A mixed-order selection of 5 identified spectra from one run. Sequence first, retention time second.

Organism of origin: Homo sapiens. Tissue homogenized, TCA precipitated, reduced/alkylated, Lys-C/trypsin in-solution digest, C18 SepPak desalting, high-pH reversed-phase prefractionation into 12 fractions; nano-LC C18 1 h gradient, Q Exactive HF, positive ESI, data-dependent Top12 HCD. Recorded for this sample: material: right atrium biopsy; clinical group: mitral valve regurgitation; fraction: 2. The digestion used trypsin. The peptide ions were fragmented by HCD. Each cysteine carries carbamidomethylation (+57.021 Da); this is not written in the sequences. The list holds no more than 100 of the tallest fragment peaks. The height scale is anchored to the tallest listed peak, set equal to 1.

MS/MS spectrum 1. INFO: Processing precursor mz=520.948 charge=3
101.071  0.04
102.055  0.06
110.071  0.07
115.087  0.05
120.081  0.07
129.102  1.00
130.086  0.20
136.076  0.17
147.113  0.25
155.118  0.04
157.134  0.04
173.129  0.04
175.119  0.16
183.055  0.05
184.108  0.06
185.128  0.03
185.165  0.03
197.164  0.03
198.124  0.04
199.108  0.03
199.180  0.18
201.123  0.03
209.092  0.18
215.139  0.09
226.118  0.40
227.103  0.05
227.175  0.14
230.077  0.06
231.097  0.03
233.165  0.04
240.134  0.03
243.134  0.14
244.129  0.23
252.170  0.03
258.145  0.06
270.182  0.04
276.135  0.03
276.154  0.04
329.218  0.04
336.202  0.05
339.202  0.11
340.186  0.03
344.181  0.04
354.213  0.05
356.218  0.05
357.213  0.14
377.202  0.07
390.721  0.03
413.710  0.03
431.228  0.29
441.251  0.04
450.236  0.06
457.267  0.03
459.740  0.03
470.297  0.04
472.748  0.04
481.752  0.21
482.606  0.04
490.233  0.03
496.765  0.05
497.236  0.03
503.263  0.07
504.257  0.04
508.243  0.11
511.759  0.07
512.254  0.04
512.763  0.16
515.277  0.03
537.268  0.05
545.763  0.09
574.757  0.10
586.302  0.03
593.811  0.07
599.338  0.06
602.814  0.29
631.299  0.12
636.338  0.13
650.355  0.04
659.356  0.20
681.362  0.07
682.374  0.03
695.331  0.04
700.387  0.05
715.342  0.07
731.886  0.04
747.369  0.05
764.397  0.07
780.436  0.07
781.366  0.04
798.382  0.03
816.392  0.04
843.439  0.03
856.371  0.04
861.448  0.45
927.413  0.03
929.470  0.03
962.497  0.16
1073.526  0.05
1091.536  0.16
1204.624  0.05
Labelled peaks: 147.113 y1 +K; 276.154 y2 +E; 377.202 y3 +T; 508.243 y4 +M; 636.338 y5 +K; 764.397 y6 +Q; 861.448 y7 +P; 431.228 y7++; 962.497 y8 +T; 481.752 y8++; 1091.536 y9 +E; 1204.624 y10 +L; 602.814 y10++; 659.356 y11++ +I; 482.606 y12+++ +K; 244.129 b2 +DK; 357.213 b3 +I; 470.297 b4 +L; 599.338 b5 +E; 700.387 b6 +T; 129.102 y1-H2O; 130.086 y1-NH3; 258.145 y2-H2O; 490.233 y4-H2O; 747.369 y6-NH3; 843.439 y7-H2O; 472.748 y8-H2O++; 1073.526 y9-H2O; 537.268 y9-H2O++; 593.811 y10-H2O++; 650.355 y11-H2O++; 226.118 b2-H2O; 227.103 b2-NH3; 339.202 b3-H2O; 340.186 b3-NH3; 682.374 b6-H2O; 329.218 a3; 515.277 parent-NH3+++; 199.108 int(TP); 199.180 int(IL-CO); 215.139 int(LE-CO); 227.175 int(IL); 231.097 int(ET); 243.134 int(LE); 344.181 int(LET); 354.213 int(PQK); 356.218 int(ILE); 457.267 int(ILET); 586.302 int(PQKMT); 715.342 int(PQKMTE); 101.071 imm(Q); 102.055 imm(E)
Proposed sequence: DKILETPQKMTEK
Est. probability: 99%
RT: 21.2 min

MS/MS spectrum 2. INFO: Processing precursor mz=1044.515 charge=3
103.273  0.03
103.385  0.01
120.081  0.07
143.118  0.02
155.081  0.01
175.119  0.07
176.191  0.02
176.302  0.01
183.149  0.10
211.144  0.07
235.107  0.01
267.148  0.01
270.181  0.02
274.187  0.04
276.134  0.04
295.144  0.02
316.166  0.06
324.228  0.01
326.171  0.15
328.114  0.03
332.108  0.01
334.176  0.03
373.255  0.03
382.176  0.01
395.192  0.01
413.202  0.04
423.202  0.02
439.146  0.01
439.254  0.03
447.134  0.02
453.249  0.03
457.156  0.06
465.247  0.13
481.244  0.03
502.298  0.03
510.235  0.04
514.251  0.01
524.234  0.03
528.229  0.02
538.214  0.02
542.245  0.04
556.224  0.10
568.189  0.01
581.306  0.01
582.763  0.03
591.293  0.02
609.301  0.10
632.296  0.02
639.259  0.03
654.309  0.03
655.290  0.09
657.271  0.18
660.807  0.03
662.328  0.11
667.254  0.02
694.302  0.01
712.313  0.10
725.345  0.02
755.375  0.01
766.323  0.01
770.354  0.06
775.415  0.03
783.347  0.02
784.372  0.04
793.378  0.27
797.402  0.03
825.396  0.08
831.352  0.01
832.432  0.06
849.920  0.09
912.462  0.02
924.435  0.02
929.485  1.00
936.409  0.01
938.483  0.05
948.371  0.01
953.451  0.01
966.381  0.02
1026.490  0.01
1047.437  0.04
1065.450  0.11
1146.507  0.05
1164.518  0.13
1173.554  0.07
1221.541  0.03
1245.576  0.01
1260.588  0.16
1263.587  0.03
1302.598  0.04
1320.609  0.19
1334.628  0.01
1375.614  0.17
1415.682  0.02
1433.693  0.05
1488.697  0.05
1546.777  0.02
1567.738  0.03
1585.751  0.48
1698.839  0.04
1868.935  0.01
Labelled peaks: 175.119 y1 +R; 274.187 y2 +V; 373.255 y3 +V; 502.298 y4 +E; 662.328 y5 +C; 775.415 y6 +L; 832.432 y7 +G; 929.485 y8 +P; 465.247 y8++; 1173.554 y10 +ED; 1260.588 y11 +S; 1375.614 y12 +D; 1488.697 y13 +L; 1585.751 y14 +P; 793.378 y14++; 1698.839 y15 +L; 849.920 y15++; 1868.935 y17 +GI; 334.176 b3 +VSF; 481.244 b4 +F; 609.301 b5 +Q; 936.409 b8 +PDD; 1065.450 b9 +E; 1164.518 b10 +V; 1263.587 b11 +V; 1320.609 b12 +G; 1433.693 b13 +I; 1546.777 b14 +L; 912.462 y8-NH3; 514.251 y9-NH3++; 1567.738 y14-H2O; 784.372 y14-H2O++; 316.166 b3-H2O; 591.293 b5-H2O; 1047.437 b9-H2O; 1146.507 b10-H2O; 1245.576 b11-H2O; 1302.598 b12-H2O; 1415.682 b13-H2O; 453.249 a4; 581.306 a5; 155.081 int(PG); 183.149 int(LP-CO); 211.144 int(LP); 235.107 int(SF); 267.148 int(FF-CO); 270.181 int(VGI); 276.134 int(FQ); 295.144 int(FF); 324.228 int(ILP); 326.171 int(PLD); 328.114 int(PDD); 332.108 int(DSE); 382.176 int(SFF); 413.202 int(PLDS); 423.202 int(FFQ); 439.254 int(LPLD); 447.134 int(DSED); 457.156 int(PDDE); 510.235 int(SFFQ); 542.245 int(PLDSE); 556.224 int(PDDEV); 655.290 int(PDDEVV); 657.271 int(PLDSED); 120.081 imm(F)
Proposed sequence: VSFFQPDDEVVGILPLDSEDPGLCEVVR
Est. probability: 99%
RT: 57.8 min

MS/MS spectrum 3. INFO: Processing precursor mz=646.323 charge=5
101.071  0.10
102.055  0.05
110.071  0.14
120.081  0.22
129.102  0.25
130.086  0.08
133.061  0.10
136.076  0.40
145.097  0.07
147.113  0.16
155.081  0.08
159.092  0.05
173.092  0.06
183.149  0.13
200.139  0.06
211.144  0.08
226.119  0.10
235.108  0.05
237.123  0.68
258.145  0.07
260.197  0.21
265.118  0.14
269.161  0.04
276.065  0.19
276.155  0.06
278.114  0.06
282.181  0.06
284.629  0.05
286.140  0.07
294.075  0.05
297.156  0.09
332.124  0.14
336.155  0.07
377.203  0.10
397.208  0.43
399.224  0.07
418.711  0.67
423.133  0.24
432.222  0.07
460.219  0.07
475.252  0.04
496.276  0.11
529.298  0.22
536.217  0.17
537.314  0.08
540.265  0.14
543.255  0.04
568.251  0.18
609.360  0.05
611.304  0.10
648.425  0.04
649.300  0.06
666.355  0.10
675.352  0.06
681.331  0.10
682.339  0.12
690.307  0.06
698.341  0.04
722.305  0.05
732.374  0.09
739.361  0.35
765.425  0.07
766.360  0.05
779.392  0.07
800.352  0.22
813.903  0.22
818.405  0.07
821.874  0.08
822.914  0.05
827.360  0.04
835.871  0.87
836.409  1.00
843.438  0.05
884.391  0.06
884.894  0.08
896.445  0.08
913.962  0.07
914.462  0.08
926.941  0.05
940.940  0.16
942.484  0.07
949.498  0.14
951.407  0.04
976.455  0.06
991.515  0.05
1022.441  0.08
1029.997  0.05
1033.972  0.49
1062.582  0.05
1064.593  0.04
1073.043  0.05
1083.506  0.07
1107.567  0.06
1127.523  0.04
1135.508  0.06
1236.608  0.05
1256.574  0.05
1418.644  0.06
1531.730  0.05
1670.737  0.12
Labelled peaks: 147.113 y1 +K; 276.155 y2 +E; 377.203 y3 +T; 540.265 y4 +Y; 611.304 y5 +A; 682.339 y6 +A; 739.361 y7 +G; 836.409 y8 +P; 418.711 y8++; 949.498 y9 +L; 475.252 y9++; 1062.582 y10 +I; 276.065 b2 +DC; 423.133 b3 +F; 536.217 b4 +I; 649.300 b5 +I; 722.305 b12++; 800.352 b14++ +VG; 1670.737 b15 +A; 835.871 b15++; 884.391 b16++ +P; 940.940 b17++ +I; 976.455 b18++ +A; 1033.972 b19++ +D; 1083.506 b20++ +V; 129.102 y1-H2O; 130.086 y1-NH3; 258.145 y2-H2O; 818.405 y8-H2O; 1107.567 y22-NH3++; 827.360 b15-NH3++; 1236.608 b23-NH3++; 155.081 int(PG); 183.149 int(PI-CO); 211.144 int(PI); 226.119 int(GAP); 235.108 int(AY); 237.123 int(YT-CO); 265.118 int(YT); 282.181 int(API); 286.140 int(ADV); 297.156 int(PGAA); 336.155 int(AYT); 397.208 int(PIAD); 399.224 int(IADV); 460.219 int(PGAAY); 496.276 int(PIADV); 609.360 int(PIADVI); 101.071 imm(Q); 102.055 imm(E); 110.071 imm(H); 120.081 imm(F); 136.076 imm(Y); 884.894 b16++ 13C
Proposed sequence: DCFIIYQGHHGDVGAPIADVILPGAAYTEK
Est. probability: 99%
RT: 54.6 min

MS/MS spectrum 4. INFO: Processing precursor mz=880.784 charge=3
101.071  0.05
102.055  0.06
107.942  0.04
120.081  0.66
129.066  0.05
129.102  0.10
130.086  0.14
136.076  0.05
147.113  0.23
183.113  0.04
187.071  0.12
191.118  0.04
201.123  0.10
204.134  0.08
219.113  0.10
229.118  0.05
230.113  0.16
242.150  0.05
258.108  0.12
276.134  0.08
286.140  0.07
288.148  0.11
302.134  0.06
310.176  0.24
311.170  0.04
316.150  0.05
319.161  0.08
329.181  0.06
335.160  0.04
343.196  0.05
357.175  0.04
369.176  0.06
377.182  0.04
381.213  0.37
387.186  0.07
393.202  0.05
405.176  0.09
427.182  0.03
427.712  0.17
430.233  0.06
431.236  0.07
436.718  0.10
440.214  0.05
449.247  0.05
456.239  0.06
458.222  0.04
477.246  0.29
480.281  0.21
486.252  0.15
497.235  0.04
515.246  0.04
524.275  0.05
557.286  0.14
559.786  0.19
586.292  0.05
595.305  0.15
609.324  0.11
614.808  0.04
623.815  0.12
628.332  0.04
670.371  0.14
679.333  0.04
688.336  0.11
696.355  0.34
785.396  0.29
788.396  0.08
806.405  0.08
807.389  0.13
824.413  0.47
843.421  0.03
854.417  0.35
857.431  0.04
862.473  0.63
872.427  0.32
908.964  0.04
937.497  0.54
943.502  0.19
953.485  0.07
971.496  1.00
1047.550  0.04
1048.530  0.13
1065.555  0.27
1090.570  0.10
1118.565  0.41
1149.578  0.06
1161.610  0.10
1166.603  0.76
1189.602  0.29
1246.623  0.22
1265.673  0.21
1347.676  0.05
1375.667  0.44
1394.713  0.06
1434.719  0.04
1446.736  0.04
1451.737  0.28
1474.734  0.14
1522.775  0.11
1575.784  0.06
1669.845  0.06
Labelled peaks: 147.113 y1 +K; 310.176 y2 +Y; 381.213 y3 +A; 480.281 y4 +V; 609.324 y5 +E; 696.355 y6 +S; 824.413 y7 +Q; 937.497 y8 +L; 1065.555 y9 +Q; 1166.603 y10 +T; 1265.673 y11 +V; 1394.713 y12 +E; 1451.737 y13 +G; 1522.775 y14 +A; 1669.845 y15 +F; 288.148 b2 +RM; 456.239 b4 +PA; 557.286 b5 +T; 670.371 b6 +I; 785.396 b7 +D; 393.202 b7++; 872.427 b8 +S; 436.718 b8++; 971.496 b9 +V; 486.252 b9++; 1118.565 b10 +F; 559.786 b10++; 1189.602 b11 +A; 595.305 b11++; 1246.623 b12 +G; 623.815 b12++; 1375.667 b13 +E; 688.336 b13++; 1474.734 b14 +V; 1575.784 b15 +T; 788.396 b15++; 908.964 b17++ +QL; 129.102 y1-H2O; 130.086 y1-NH3; 679.333 y6-NH3; 806.405 y7-H2O; 807.389 y7-NH3; 1047.550 y9-H2O; 1048.530 y9-NH3; 524.275 y9-H2O++; 1149.578 y10-NH3; 1434.719 y13-NH3; 854.417 b8-H2O; 427.712 b8-H2O++; 953.485 b9-H2O; 477.246 b9-H2O++; 614.808 b12-H2O++; 843.421 b16-H2O++; 943.502 a9; 1090.570 a10; 1161.610 a11; 1347.676 a13; 1446.736 a14; 129.066 int(AG); 183.113 int(VT-H2O); 187.071 int(GE); 191.118 int(FA-CO); 201.123 int(VT); 219.113 int(FA); 229.118 int(ID); 230.113 int(TQ); 242.150 int(QL); 258.108 int(AGE); 276.134 int(FAG); 286.140 int(GEV); 302.134 int(DSV); 311.170 int(VTQ-H2O); 316.150 int(IDS); 329.181 int(VTQ); 343.196 int(TQL); 357.175 int(AGEV); 387.186 int(GEVT); 405.176 int(FAGE); 458.222 int(EVTQ); 101.071 imm(Q); 102.055 imm(E); 120.081 imm(F); 136.076 imm(Y)
Proposed sequence: RMPATIDSVFAGEVTQLQSEVAYK
Est. probability: 99%
RT: 55.5 min

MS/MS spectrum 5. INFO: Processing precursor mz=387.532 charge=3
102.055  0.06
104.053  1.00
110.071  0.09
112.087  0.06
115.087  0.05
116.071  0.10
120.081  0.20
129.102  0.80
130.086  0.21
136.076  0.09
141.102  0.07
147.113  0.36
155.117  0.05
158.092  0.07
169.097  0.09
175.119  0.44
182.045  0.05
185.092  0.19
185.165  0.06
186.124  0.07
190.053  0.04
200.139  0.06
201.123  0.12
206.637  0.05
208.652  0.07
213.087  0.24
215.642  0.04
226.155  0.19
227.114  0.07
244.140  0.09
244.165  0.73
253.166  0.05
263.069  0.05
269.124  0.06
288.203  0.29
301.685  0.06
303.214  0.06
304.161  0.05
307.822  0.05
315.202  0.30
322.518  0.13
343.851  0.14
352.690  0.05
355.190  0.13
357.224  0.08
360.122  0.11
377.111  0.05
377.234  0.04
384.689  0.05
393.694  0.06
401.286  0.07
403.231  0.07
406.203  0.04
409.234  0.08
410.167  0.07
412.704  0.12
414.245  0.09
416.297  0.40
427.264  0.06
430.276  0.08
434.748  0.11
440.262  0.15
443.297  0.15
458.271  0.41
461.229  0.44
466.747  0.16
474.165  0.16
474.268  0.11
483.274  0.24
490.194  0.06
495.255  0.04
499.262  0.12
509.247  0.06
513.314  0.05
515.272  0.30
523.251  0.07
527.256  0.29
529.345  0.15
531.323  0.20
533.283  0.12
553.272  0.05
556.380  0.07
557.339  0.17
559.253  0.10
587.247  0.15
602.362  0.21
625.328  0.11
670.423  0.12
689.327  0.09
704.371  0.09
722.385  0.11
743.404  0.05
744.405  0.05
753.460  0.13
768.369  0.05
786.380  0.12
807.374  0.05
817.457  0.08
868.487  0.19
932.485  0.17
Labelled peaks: 147.113 y1 +K; 244.165 y2 +P; 315.202 y3 +A; 443.297 y4 +K; 556.380 y5 +I; 670.423 y6 +N; 817.457 y7 +M(ox); 409.234 y7++; 932.485 y8 +D; 466.747 y8++; 515.272 y9++ +P; 343.851 y9+++; 129.102 y1-H2O; 130.086 y1-NH3; 226.155 y2-H2O; 753.460 y7-CH4SO; 377.234 y7-CH4SO++; 868.487 y8-CH4SO; 434.748 y8-CH4SO++; 483.274 y9-CH4SO++; 360.122 int(PDM(ox)); 377.111 int(DM(ox)N); 427.264 int(NIKA); 474.165 int(PDM(ox)N); 490.194 int(DM(ox)NI); 587.247 int(PDM(ox)NI); 104.053 imm(M)
Proposed sequence: MPDM(ox)NIKAPK
Est. probability: 99%
Probable second peptide in the scan: SRLTVADIRK, charge 3, m/z 386.90; its peaks: 244.140 b2; 303.214 y2; 357.224 b3; 416.297 y3; 458.271 b4; 531.323 y4; 557.339 b5; 602.362 y5; 743.404 b7
RT: 16.5 min